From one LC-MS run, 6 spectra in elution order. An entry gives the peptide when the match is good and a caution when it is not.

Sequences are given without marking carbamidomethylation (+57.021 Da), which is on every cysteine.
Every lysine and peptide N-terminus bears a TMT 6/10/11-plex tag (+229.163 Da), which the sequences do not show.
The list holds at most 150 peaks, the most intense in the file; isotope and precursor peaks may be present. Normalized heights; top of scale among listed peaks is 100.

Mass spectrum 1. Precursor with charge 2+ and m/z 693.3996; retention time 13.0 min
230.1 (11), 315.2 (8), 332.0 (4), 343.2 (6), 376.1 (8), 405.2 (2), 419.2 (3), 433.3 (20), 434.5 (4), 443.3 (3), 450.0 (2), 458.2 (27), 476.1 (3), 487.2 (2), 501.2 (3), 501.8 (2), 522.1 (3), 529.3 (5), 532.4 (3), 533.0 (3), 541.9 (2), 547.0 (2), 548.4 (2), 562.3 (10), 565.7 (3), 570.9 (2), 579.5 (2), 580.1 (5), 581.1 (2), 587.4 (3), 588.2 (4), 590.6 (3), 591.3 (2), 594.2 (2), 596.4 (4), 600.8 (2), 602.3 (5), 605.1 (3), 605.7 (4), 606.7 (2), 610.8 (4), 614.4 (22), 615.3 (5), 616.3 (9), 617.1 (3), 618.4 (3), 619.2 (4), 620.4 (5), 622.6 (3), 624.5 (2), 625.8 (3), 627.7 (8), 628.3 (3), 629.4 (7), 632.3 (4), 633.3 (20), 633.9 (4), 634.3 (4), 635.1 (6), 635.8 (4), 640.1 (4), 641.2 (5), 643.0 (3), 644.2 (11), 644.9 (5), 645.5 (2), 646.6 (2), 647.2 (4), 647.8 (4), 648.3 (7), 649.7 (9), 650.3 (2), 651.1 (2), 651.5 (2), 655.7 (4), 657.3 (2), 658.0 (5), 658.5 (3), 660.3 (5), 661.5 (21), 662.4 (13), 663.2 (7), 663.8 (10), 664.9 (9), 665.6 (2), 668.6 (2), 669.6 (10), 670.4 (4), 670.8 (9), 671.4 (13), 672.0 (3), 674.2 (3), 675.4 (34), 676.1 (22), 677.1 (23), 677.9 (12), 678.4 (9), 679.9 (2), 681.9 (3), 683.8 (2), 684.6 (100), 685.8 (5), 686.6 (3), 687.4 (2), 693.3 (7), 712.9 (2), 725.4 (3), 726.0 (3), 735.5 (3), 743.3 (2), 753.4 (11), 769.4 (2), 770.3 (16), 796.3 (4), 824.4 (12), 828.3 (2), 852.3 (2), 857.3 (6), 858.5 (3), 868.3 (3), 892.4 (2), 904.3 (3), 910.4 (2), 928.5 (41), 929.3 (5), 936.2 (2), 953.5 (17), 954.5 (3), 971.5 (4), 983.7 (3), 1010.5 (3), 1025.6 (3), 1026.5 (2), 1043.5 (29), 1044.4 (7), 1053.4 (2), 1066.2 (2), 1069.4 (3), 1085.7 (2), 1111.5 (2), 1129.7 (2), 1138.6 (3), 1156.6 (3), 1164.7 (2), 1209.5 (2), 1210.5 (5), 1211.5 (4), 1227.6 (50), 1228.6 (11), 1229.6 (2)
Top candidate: IDASHAEGK, 0.99
Modifications: only the fixed ones
Precursor mass error: +9.4 ppm
Measured neutral mass: 1384.785 Da
Order not fixed by the main ion series: none
Annotation: a1 (315.2), b1 (343.2), y2 (433.3), b2 (458.2), b3 (529.3), y3 (562.3), b4 (616.3), b4 M+1 (617.1), y4 (633.3), prec-H2O²⁺ (684.6), b5-H2O (735.5), b5 (753.4), y5 (770.3), b6 (824.4), y7-H2O (910.4), y7 (928.5), b7 (953.5), b7 M+1 (954.5), b8 (1010.5), y8 (1043.5), y8 M+1 (1044.4)

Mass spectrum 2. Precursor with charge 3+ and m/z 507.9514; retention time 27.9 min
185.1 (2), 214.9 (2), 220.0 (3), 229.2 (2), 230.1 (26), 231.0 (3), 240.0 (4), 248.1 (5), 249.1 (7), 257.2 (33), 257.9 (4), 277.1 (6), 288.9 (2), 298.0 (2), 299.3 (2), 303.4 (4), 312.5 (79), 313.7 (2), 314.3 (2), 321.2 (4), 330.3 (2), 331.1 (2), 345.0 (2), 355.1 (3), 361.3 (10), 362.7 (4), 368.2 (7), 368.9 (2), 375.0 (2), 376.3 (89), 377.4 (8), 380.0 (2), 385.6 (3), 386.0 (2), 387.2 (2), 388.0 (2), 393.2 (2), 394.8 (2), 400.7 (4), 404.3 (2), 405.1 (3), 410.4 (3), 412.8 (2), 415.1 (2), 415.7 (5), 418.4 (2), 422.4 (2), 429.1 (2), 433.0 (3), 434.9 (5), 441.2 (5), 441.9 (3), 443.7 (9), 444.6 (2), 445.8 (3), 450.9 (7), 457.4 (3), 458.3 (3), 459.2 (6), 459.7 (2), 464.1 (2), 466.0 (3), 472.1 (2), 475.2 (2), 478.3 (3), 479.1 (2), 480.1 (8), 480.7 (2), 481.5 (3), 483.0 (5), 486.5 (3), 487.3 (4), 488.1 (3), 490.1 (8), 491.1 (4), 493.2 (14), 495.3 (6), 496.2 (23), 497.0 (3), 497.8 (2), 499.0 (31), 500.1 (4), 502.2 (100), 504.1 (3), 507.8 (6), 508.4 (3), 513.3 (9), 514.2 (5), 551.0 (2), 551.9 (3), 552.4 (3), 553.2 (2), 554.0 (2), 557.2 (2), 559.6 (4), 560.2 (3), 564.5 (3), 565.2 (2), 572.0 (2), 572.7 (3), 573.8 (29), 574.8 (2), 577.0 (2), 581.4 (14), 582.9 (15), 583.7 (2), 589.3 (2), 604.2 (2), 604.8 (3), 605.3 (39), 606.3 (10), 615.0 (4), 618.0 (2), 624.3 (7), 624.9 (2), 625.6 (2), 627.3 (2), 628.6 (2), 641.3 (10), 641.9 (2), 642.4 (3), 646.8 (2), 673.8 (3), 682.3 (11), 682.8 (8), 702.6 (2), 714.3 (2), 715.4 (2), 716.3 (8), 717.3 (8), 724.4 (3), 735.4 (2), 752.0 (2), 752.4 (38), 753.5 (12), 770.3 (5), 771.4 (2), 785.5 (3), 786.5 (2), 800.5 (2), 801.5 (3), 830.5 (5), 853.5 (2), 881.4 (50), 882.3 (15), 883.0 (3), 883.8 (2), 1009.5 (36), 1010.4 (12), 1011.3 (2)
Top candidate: MPFFEQHK, 0.99
Modifications: only the fixed ones
Precursor mass error: +7.1 ppm
Measured neutral mass: 1520.832 Da
Order not fixed by the main ion series: P2-F3
Annotation: y2²⁺ (257.2), b1 (361.3), y1 (376.3), y1 M+1 (377.4), b6-H2O²⁺ or y2-NH3 (496.2), prec-H2O³⁺ (502.2), y2 (513.3), b7²⁺ (573.8), y7²⁺ (581.4), b3 (605.3), b3 M+1 (606.3), y3 (641.3), b4 (752.4), b4 M+1 (753.5), y4 (770.3), y4 M+1 (771.4), b5 (881.4), b5 M+1 (882.3), b6 (1009.5), b6 M+1 (1010.4)

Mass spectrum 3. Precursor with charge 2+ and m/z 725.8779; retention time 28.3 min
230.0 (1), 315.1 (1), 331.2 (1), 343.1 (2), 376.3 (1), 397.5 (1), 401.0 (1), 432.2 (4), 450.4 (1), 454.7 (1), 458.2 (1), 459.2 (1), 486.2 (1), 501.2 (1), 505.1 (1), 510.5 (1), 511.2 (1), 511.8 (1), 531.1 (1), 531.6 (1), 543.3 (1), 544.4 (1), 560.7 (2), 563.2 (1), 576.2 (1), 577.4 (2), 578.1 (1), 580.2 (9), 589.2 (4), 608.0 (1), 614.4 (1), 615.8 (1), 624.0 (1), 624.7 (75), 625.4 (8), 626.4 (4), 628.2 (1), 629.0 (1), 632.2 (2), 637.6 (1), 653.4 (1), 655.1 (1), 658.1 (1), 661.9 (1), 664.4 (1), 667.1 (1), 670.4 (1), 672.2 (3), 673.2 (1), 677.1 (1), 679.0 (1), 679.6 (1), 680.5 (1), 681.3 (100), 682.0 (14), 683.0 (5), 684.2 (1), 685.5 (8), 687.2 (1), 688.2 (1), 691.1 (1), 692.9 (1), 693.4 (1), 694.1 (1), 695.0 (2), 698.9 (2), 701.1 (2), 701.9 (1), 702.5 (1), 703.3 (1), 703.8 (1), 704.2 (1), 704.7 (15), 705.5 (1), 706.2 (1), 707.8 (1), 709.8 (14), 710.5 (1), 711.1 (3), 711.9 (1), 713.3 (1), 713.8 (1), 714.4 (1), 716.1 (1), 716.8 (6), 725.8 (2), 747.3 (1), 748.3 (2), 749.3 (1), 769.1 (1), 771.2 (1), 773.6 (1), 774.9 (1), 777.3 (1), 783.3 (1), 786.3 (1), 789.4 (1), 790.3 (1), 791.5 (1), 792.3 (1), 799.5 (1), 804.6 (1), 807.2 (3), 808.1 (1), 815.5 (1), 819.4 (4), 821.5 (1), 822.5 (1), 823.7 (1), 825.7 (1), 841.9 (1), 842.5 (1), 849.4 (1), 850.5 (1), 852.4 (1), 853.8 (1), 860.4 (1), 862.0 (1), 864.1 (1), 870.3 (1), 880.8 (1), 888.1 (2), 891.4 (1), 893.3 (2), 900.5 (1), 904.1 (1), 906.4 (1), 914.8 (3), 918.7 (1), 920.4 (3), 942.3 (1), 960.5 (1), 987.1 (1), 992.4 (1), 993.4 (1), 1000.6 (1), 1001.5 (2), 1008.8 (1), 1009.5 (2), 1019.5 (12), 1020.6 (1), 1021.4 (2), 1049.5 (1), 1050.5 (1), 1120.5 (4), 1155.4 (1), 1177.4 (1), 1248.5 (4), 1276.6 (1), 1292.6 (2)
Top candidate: SDMGGAATVTGALA, 0.85 / another sequence or form, 0.15
Modifications: only the fixed ones
Precursor mass error: +5.2 ppm
Measured neutral mass: 1449.741 Da
Order not fixed by the main ion series: S1-D2, M3-A7, V9-T10, G11-A12, L13-A14
Annotation: prec-H2O²⁺ (716.8), b7 (819.4), b8 (920.4), y12 (1019.5), y12 M+1 (1020.6), b10 (1120.5), b12 (1248.5)

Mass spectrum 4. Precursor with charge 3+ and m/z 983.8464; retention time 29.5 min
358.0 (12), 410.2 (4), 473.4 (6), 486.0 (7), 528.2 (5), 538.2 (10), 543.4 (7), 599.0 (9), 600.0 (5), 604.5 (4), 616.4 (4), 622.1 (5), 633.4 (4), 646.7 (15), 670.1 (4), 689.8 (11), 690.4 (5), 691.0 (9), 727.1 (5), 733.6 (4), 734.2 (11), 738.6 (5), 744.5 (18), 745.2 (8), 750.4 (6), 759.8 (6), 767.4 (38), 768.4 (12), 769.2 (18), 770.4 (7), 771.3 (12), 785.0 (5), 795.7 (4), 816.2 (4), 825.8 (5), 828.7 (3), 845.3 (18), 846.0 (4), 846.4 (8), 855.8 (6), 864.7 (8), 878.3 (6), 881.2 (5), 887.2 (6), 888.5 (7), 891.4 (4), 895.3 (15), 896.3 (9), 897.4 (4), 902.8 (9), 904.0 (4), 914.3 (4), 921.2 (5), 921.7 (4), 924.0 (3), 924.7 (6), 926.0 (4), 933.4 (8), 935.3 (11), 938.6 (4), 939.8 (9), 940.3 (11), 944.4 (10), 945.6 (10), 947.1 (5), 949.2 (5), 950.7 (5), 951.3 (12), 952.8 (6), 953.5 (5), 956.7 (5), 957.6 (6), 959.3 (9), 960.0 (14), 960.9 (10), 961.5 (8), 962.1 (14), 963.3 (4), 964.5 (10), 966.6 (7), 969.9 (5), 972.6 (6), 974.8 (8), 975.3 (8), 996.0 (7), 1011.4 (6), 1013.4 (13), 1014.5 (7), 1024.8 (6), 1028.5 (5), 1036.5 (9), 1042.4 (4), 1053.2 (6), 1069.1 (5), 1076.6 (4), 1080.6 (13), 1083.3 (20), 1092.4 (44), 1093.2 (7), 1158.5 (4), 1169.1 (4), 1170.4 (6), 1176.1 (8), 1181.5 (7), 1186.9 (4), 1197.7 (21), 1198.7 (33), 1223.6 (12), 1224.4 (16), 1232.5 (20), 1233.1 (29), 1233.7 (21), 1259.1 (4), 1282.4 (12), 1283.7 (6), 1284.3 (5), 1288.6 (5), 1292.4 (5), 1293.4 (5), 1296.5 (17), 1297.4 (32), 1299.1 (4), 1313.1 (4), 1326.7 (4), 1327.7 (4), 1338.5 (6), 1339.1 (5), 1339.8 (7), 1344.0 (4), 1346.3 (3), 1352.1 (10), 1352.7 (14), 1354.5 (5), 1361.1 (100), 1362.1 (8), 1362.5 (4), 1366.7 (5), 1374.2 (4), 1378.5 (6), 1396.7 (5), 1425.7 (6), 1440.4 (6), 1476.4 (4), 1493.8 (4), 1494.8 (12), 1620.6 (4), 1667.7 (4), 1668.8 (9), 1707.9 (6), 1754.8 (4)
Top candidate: SADIQTPAPAANTSISATQQPAIQQPN, 0.90
Modifications: only the fixed ones
Precursor mass error: +4.5 ppm
Measured neutral mass: 2948.517 Da
Order not fixed by the main ion series: S1-I4, Q5-T6, P7-A8, P9-A10, A11-N12, S14-I15, A17-T18, P26-N27
Annotation: y3 (358.0), y4 (486.0), y5 (599.0), b4 (616.4), y6 (670.1), b13²⁺ (734.2), y7 (767.4), y7 M+1 (768.4), b6 (845.3), y8 (895.3), y8 M+1 (896.3), b18²⁺ (964.5), b8 (1013.4), b8 M+1 (1014.5), b20²⁺ or b9-H2O (1092.4), b22²⁺ (1176.1), b10 (1181.5), b23-H2O²⁺ (1223.6), b23²⁺ (1233.1), y12 (1282.4), b24²⁺ (1296.5), b25²⁺ (1361.1), b12 (1366.7), b15 (1667.7), b16 (1754.8)

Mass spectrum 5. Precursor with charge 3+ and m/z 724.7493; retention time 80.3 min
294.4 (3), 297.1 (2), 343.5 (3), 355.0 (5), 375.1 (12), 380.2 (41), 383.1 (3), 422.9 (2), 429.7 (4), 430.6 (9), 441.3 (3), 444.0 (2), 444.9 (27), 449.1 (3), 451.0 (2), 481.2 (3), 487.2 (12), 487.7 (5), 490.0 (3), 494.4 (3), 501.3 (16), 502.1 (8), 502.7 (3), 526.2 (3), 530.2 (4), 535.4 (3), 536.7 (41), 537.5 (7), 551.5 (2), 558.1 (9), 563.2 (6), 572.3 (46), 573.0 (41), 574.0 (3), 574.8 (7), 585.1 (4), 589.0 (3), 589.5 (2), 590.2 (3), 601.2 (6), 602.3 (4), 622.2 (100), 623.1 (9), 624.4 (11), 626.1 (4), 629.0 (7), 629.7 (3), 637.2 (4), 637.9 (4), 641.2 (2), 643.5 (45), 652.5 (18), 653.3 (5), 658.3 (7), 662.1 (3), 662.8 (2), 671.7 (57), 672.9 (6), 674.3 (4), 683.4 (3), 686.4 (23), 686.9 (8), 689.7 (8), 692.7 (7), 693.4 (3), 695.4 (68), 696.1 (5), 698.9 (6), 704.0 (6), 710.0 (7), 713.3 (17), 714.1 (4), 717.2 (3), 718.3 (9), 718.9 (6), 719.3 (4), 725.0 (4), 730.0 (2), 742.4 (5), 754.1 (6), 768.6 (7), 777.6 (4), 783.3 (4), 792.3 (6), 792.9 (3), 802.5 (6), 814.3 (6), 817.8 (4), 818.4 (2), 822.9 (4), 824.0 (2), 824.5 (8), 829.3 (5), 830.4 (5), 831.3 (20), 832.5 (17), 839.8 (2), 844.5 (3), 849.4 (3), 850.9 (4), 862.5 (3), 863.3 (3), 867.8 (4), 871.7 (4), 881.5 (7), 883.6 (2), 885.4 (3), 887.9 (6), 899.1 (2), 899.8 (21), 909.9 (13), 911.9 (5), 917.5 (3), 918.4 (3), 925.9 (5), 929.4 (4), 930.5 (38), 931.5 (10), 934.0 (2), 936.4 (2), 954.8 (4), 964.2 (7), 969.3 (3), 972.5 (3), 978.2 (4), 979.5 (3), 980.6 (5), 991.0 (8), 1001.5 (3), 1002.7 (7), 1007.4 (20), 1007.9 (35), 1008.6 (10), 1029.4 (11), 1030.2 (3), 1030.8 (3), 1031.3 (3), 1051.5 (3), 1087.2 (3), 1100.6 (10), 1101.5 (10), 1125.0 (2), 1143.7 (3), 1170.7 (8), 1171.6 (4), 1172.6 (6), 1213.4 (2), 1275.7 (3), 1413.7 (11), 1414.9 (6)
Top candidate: KGDEIAAVVLQ[+0.9840]VDAER, 0.95
Modifications: deamidation on Q11
Precursor mass error: +2.6 ppm
Measured neutral mass: 2171.226 Da
Order not fixed by the main ion series: K1-D3, Q11-D13, A14-R16
Annotation: y3 (375.1), b3²⁺ (380.2), b4²⁺ (444.9), b5²⁺ (501.3), b6²⁺ (536.7), b7²⁺ (572.3), b8²⁺ (622.2), b9²⁺ (671.7), y6 (718.3), y7 (831.3), b13²⁺ (899.8), y8 (930.5), y8 M+1 (931.5), b15-NH3²⁺ or b15-H2O²⁺ (991.0), b5 (1001.5), y9 (1029.4), y9 M+1 (1030.2), y10 (1100.6), y13 (1413.7), y13 M+1 (1414.9)

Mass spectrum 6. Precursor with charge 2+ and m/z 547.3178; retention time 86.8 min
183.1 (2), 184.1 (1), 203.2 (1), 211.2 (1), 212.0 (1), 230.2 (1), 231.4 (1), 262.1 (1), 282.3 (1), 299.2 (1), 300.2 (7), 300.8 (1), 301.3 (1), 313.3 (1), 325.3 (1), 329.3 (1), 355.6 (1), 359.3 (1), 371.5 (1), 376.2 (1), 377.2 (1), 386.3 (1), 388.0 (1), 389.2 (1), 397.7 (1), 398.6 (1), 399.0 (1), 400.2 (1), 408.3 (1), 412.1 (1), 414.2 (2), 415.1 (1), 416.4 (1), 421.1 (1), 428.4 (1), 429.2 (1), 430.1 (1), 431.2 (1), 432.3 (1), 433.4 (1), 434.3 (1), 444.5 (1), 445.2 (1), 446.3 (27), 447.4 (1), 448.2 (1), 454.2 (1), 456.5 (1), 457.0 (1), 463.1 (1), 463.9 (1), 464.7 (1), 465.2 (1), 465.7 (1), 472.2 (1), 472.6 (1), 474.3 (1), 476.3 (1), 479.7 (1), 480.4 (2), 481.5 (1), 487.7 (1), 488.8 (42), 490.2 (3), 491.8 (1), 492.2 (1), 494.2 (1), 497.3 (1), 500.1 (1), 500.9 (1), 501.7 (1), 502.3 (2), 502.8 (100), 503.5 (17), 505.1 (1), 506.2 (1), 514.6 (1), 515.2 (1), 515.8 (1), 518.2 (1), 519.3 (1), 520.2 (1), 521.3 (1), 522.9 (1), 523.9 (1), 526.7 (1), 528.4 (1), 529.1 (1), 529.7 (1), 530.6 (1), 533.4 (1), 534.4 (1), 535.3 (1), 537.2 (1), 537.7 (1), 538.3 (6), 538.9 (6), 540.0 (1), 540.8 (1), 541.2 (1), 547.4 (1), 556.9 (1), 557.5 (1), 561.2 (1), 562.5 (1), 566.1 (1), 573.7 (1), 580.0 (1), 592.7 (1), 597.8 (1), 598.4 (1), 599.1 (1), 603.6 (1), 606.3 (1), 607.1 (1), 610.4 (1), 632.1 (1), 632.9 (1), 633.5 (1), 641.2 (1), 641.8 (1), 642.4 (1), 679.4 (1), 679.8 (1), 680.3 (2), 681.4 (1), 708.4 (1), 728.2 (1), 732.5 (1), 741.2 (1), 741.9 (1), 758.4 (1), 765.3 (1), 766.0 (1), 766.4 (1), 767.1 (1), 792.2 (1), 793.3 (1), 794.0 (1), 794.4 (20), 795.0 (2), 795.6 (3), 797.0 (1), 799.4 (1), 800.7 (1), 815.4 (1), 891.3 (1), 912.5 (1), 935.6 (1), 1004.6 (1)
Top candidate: VGFFNPIA, 0.75 / another sequence or form, 0.25
Measured neutral mass: 1092.621 Da
Annotation: y3 (300.2), prec-H2O²⁺ (538.3), b4 (680.3), b4 M+1 (681.4), b5 (794.4)

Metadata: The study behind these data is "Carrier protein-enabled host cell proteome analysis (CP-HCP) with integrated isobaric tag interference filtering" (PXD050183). Material from Escherichia coli was analysed. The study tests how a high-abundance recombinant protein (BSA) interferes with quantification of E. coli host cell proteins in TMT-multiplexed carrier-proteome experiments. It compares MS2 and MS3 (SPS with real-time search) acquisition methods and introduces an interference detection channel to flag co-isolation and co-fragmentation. The proteins had been digested by trypsin. The mass spectrometer used was Orbitrap Fusion, with CID as the fragmentation method. Fragment m/z values are accurate only to about 0.5.